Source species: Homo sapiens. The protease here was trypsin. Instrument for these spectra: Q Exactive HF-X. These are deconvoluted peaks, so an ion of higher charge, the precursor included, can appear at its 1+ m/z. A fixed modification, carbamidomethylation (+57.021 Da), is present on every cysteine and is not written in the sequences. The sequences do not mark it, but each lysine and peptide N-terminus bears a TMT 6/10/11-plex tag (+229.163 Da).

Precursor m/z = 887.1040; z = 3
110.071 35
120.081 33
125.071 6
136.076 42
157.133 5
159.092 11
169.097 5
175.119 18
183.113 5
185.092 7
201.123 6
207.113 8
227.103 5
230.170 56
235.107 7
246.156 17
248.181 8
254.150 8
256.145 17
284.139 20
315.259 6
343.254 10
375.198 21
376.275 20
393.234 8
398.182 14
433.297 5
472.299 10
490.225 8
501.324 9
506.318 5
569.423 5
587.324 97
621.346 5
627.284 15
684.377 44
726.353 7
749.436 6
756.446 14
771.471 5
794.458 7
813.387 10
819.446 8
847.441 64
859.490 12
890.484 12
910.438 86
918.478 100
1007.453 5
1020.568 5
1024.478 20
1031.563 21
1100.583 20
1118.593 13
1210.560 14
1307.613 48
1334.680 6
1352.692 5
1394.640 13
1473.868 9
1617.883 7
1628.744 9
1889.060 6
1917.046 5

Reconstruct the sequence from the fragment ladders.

A neutral mass of 2658.290 Da follows from the precursor at m/z 887.1040 with charge 3+.

y series (read from the C-terminus; start 19.018, water plus a proton):
y1 175.119: +156.101 = R
y2 246.156: +71.037 = A
y3 375.198: +129.042 = E
y4 490.225: +115.027 = D
y5 627.284: +137.059 = H
y6 726.353: +99.069 = V
y7 813.387: +87.034 = S
y8 910.438: +97.051 = P
y9 1024.478: +114.040 = N
y10 1210.560: +186.082 = W
y11 1307.613: +97.053 = P
y12 1394.640: +87.027 = S
y14 1628.744: +234.104 = possibly A + Y, or F + S, or H + P
Intact peptide (MH+) less the final y ion: 1030.55 = a stretch of undetermined residues

b ladder, read from the N-terminal end, beginning with a proton (1.007):
b1 343.254: +342.247 = L/I with the terminal +229.16
b2 472.299: +129.045 = E
b3 587.324: +115.025 = D
b4 684.377: +97.053 = P
b5 847.441: +163.064 = Y
b6 918.478: +71.037 = A
b7 1031.563: +113.085 = L/I
b8 1118.593: +87.030 = S
b10 1352.692: +234.099 = possibly A + Y, or F + S, or H + P

b 1118.593 plus y 1394.640 differs from the neutral mass plus two protons by 147.07 = F

It matches IEDPYAISFSPWNPSVHDEAR, which is 2658.292 Da by calculation. The steps do not tell L from I, so the letters chosen there are not shown by the ladders.

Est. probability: 99%
Labelled peaks:
mz,ion
110.071,H immonium
120.081,F immonium
136.076,Y immonium
159.092,W immonium
175.119,y1
183.113,internal IS-H2O
185.092,internal SP
201.123,internal IS
207.113,internal YA-CO
230.170,tag ion
235.107,internal YA
246.156,y2
256.145,internal PW-CO
284.139,internal PW
315.259,a1
343.254,b1
375.198,y3
398.182,internal PWN
472.299,b2
490.225,y4
587.324,b3
627.284,y5
684.377,b4
726.353,y6
813.387,y7
819.446,a5
847.441,b5
890.484,a6
910.438,y8
918.478,b6
1007.453,y9-NH3
1024.478,y9
1031.563,b7
1100.583,b8-H2O
1118.593,b8
1210.560,y10
1307.613,y11
1334.680,b10-H2O
1352.692,b10
1394.640,y12
1628.744,y14